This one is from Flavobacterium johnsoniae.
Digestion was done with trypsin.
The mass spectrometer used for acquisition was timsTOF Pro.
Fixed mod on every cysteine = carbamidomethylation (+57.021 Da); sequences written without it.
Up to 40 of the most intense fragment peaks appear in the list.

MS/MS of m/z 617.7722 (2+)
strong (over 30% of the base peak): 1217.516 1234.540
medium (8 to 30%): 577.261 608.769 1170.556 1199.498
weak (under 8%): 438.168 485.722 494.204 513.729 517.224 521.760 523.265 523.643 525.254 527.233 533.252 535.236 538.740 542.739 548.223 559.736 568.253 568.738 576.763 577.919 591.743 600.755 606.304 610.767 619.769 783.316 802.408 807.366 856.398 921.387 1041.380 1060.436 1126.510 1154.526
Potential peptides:
1. QGQNHM(ox)AYNR, probability 0.90
Mods: oxidation on M6
Molecular formula: C49H75N19O17S
Monoisotopic mass: 1233.5309 Da
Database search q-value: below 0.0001
Observed mass: 1233.530 Da
Ion assignments: 523.265: y4; 807.366: y6; 921.387: y7; 783.316: b7; 1060.436: b9; 606.304: y5-CH4SO; 548.223: b5-NH3; 608.769: p-H2O^2; 1234.540: p